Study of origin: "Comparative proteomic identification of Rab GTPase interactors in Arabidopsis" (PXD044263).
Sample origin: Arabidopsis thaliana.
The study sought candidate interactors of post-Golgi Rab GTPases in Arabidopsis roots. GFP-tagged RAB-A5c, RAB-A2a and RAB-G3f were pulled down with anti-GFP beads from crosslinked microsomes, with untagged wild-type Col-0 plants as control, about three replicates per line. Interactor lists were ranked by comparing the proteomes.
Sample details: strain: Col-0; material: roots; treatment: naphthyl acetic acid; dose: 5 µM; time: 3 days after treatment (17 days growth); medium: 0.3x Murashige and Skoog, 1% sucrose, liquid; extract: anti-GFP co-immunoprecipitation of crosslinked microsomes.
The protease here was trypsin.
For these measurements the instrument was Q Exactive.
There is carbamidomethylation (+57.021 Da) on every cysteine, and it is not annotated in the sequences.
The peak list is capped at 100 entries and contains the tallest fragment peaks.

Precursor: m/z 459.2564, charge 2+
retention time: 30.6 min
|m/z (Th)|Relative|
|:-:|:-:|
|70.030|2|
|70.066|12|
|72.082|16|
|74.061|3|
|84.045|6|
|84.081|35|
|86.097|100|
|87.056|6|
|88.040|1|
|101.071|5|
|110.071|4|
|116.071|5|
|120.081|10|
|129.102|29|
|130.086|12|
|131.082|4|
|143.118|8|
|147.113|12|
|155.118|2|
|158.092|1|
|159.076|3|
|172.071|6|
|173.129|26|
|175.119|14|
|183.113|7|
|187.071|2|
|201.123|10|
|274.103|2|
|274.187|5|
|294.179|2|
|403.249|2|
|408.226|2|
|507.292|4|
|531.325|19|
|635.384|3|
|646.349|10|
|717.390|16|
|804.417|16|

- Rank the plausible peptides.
  LSADAATIR
How sure: almost certain, 99%
Runners-up: n/a

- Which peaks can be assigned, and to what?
  175.119 = y1, 531.325 = y5, 646.349 = y6, 717.390 = y7, 804.417 = y8, 201.123 = b2, 158.092 = y1-17, 183.113 = b2-18, 173.129 = a2, 131.082 = int SA-28, 159.076 = int SA, 187.071 = int AD, 274.103 = int SAD, 74.061 = imm. T, 86.097 = imm. L/I, 88.040 = imm. D

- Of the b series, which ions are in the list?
  b2.

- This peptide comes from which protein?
  ABC transporter B family member 4 (ABCB4, O80725), residues 825 to 833; number of other genes with the same peptide: 1.

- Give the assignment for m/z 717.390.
  Ion: y7. m/z: 717.390. Corresponds to the last 7 residues (ADAATIR), charge 1+.